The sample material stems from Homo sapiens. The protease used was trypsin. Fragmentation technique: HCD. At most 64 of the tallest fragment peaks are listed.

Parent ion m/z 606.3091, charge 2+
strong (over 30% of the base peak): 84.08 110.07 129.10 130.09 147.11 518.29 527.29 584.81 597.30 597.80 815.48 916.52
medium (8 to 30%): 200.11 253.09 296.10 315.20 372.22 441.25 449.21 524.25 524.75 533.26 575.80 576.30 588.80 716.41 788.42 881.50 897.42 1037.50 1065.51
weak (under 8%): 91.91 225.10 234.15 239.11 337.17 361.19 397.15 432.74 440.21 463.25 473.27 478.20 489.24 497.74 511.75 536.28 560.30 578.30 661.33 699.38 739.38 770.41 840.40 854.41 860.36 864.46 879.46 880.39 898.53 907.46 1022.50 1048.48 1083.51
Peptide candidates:
1) [Carbamyl]-DHTVRSTGPAK (99%)
Mods: carbamylation on the N-terminus
Elemental formula: C49H82N18O18
Precursor mass error: -1.5 ppm
Backbone bonds with an ion: 10 of 10
Protein match: Transcription intermediary factor 1-beta (TRIM28, Q13263)
Protein's organism: Homo sapiens
Ions assigned:
- 147.11: y1
- 315.20: y3
- 372.22: y4
- 473.27: y5
- 560.30: y6
- 716.41: y7
- 815.48: y8
- 916.52: y9
- 527.29: y10++
- 296.10: b2
- 397.15: b3
- 840.40: b7
- 897.42: b8
- 449.21: b8++
- 497.74: b9++
- 1065.51: b10
- 533.26: b10++
- 129.10: y1-H2O
- 130.09: y1-NH3
- 699.38: y7-NH3
- 518.29: y10-H2O++
- 478.20: b4-H2O
- 880.39: b8-NH3
- 440.21: b8-H2O++
- 1048.48: b10-NH3
- 524.25: b10-H2O++
- 524.75: b10-NH3++
- 597.30: precursor-H2O++
- 597.80: precursor-NH3++
- 239.11: internal HT
- 84.08: Imm-K-NH3
- 110.07: Imm-H